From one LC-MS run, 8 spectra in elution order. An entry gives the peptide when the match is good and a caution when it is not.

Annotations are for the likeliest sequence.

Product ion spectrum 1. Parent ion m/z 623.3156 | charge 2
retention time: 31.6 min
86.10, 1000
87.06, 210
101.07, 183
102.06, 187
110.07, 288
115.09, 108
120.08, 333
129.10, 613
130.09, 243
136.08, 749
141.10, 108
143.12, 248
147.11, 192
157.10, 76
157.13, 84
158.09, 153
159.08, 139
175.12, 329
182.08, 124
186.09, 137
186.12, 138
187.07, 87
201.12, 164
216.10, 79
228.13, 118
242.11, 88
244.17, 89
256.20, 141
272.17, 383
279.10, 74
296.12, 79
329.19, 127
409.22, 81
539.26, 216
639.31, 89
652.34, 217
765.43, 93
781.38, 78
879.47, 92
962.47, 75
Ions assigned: 86.10 = immonium L/I, 87.06 = immonium N, 110.07 = immonium H, 115.09 = a2, 136.08 = immonium Y, 182.08 = y1, 279.10 = y2-NH3, 296.12 = y2, 539.26 = b6, 652.34 = b7, 765.43 = b8, 879.47 = b9
Candidates, best first:
1. AATSHAILNANY, probability 90%
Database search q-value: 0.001

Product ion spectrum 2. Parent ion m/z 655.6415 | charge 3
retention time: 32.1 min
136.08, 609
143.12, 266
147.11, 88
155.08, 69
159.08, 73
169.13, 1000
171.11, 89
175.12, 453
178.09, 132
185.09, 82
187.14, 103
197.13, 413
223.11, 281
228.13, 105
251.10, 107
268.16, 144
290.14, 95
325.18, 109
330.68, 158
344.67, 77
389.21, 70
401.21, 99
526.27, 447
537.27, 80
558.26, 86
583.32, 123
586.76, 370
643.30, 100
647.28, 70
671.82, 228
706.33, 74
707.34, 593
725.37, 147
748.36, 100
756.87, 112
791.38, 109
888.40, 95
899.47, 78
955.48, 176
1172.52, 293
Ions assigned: -
Candidates, best first: no peptide assigned

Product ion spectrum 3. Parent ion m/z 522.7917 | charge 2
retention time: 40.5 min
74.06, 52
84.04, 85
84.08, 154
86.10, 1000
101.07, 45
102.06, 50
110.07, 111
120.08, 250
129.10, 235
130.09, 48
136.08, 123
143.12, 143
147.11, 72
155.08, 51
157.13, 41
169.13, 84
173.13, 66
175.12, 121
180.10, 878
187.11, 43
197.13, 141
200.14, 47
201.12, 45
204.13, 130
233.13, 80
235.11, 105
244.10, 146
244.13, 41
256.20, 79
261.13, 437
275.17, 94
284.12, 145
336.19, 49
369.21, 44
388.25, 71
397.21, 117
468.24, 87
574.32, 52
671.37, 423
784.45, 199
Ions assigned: -
Candidates, best first: unassigned

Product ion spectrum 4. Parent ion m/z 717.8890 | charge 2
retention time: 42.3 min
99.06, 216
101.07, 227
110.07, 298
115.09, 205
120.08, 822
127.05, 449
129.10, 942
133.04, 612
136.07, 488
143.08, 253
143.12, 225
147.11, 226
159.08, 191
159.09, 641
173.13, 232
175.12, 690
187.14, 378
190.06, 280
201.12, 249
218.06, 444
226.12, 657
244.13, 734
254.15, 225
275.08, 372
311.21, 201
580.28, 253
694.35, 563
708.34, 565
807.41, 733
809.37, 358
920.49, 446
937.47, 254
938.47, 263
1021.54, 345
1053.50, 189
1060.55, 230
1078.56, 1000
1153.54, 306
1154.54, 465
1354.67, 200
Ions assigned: 101.07 = immonium Q, 115.09 = a2, 136.07 = immonium Y, 143.08 = b2, 159.08 = int GT, 175.12 = y1, 226.12 = b3-H2O, 244.13 = b3, 580.28 = y4, 708.34 = y5, 807.41 = y6, 920.49 = y7, 1021.54 = y8, 1060.55 = y9-H2O, 1078.56 = y9
Candidates, best first:
1. AATLGTLVQQNYR, probability 99%
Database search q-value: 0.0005

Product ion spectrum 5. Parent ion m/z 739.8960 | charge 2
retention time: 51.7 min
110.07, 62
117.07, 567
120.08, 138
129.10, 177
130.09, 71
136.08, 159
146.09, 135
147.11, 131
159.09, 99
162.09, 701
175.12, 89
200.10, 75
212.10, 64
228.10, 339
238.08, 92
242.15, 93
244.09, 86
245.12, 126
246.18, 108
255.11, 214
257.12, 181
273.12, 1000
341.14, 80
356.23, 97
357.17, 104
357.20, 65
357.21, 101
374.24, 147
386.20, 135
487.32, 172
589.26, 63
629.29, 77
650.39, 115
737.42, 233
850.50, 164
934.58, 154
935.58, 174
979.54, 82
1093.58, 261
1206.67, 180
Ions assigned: 117.07 = a1, 129.10 = y1-H2O, 130.09 = y1-NH3, 136.08 = immonium Y, 147.11 = y1, 242.15 = int QI, 245.12 = a2, 246.18 = y2, 255.11 = b2-H2O, 273.12 = b2, 356.23 = y3-H2O, 357.17 = int INE, 357.21 = y3-NH3, 374.24 = y3, 386.20 = b3, 487.32 = y4, 629.29 = b5, 650.39 = y5, 737.42 = y6, 850.50 = y7, 979.54 = y8, 1093.58 = y9, 1206.67 = y10
Candidates, best first:
1. [+57.0215]-SQINELSYLQVK, probability 75%

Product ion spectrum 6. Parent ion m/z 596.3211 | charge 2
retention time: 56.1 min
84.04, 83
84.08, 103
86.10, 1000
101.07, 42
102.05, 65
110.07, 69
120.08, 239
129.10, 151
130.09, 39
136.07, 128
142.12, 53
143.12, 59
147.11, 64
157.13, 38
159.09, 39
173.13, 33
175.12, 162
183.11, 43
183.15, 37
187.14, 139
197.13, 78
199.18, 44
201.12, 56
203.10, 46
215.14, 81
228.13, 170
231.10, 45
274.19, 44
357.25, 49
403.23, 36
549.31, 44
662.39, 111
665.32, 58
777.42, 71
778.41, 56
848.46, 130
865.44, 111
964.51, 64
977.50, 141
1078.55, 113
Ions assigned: 84.04 = immonium E-H2O, 86.10 = immonium L/I, 102.05 = immonium E, 120.08 = immonium F, 173.13 = int SI-CO, 175.12 = y1, 183.11 = int SI-H2O, 201.12 = int SI, 228.13 = b2, 274.19 = y2, 403.23 = y3, 665.32 = y5, 778.41 = y6, 865.44 = y7, 964.51 = y8, 1078.55 = y9
Candidates, best first:
1. INVSIFDEVR, probability 90%
Probable second peptide in the scan: ITEADLNLFR (2+), giving 215.14 = b2, 549.31 = y4, 662.39 = y5, 777.42 = y6, 848.46 = y7, 977.50 = y8

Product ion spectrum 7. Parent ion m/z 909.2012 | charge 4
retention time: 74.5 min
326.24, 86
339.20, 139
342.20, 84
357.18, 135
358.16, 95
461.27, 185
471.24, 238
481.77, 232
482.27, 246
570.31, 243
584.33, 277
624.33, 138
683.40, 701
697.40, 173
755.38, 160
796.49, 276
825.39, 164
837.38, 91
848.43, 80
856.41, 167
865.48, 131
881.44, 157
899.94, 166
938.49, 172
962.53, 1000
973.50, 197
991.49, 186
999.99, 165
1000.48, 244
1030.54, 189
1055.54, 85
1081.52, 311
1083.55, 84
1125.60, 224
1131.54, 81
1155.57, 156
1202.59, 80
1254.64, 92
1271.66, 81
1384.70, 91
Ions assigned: 339.20 = int PQL, 461.27 = y5, 481.77 = y9^2+, 482.27 = y9^2+ 13C, 624.33 = y6, 837.38 = b7, 865.48 = y8, 899.94 = b16^2+, 962.53 = y9, 991.49 = b18-NH3^2+, 999.99 = b18^2+, 1081.52 = b19^2+, 1125.60 = y10, 1254.64 = y11
Candidates, best first:
1. AKDFYPDPVEALHVDTSLYFAQ[+0.9840]YPQLYSGVAK, probability 85%

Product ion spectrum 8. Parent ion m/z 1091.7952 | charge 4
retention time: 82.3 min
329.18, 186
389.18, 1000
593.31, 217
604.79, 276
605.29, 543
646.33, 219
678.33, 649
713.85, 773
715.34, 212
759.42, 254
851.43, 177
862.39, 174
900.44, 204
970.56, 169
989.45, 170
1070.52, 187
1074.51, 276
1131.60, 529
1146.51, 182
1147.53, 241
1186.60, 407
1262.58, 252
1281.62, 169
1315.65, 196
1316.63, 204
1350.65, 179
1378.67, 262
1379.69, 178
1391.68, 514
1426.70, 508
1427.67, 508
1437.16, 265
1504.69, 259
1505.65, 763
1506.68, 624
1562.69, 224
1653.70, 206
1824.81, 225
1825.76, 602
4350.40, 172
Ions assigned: 593.31 = b5, 604.79 = b10^2+, 646.33 = y6, 678.33 = b11^2+, 713.85 = b12^2+, 759.42 = y7, 900.44 = b15^2+, 1131.60 = y10, 1315.65 = b23^2+, 1426.70 = b12, 1427.67 = b25-H2O^2+
Candidates, best first:
1. HREVAPNQFEFAPLYGTNTTQIDQNIM[+15.9949]VMQIIEEVAAK at M+2, probability 55%
2. HREVAPNQFEFAPLYGTNTTQIDQN[+0.9840]IM[+15.9949]VMQIIEEVAAK at M+1, probability 10%
3. HREVAPNQFEFAPLYGTN[+0.9840]TTQIDQNIM[+15.9949]VMQIIEEVAAK at M+1, probability 10%
A deamidated peptide is hard to tell from a heavier isotope of the unmodified one.

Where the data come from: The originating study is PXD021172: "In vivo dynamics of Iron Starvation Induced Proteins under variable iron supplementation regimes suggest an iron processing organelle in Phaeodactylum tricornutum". Source species: Phaeodactylum tricornutum. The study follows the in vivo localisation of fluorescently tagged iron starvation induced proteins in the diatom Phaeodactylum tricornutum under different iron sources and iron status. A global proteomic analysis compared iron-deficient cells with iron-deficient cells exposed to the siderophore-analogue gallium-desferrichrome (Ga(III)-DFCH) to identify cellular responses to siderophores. Sample details: material: cells. Proteins were digested with trypsin. For these measurements the instrument was Q Exactive Plus.